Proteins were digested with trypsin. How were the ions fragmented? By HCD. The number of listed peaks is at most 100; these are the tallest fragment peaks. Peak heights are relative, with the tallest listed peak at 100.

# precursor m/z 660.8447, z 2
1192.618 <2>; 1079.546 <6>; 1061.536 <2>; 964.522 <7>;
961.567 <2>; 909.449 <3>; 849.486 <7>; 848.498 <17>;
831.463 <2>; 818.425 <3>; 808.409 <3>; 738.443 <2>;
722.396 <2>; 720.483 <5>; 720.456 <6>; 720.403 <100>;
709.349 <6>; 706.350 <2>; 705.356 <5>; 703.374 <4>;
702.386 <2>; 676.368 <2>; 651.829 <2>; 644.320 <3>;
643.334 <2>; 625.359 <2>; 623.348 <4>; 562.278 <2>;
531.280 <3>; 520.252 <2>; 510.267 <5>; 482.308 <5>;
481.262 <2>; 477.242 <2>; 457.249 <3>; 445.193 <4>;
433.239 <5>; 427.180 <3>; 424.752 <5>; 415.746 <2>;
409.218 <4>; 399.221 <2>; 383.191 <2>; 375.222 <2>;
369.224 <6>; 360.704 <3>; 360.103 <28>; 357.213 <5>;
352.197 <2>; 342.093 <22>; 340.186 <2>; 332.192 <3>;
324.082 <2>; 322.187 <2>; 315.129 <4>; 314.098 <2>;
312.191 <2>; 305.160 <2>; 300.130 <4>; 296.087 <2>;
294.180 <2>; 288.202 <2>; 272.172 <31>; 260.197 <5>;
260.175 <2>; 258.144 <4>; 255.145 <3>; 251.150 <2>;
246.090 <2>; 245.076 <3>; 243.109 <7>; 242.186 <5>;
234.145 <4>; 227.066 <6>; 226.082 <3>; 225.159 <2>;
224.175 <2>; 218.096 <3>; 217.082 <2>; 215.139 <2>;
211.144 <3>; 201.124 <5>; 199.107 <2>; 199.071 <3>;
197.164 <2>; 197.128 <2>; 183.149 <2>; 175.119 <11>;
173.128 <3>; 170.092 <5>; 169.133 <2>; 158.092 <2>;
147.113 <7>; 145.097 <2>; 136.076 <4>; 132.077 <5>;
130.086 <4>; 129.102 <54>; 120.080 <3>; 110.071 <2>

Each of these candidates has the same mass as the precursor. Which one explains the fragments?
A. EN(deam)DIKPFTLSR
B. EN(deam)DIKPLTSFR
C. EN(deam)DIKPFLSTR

EN(deam)DIKPLTSFR, labeled B.

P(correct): 99%
Peaks accounted for: Imm-F = 120.080, y(1)-NH3 = 158.092, y(1) = 175.119, internal-PL-CO = 183.149, internal-LT-H2O = 197.128, internal-PL = 211.144, internal-LT = 215.139, a(2) = 217.082, b(2)-H2O = 227.066, internal-IK = 242.186, b(2) = 245.076, internal-PLT-H2O = 294.180, y(2)-NH3 = 305.160, internal-PLT = 312.191, y(2) = 322.187, b(3)-H2O = 342.093, internal-DIK = 357.213, b(3) = 360.103, y(6)(2+) = 360.704, internal-PLTS = 399.221, y(3) = 409.218, y(7)-H2O(2+) = 415.746, y(7)(2+) = 424.752, y(4) = 510.267, y(5) = 623.348, y(6)-H2O = 702.386, y(6)-NH3 = 703.374, y(6) = 720.403, y(7)-NH3 = 831.463, y(7) = 848.498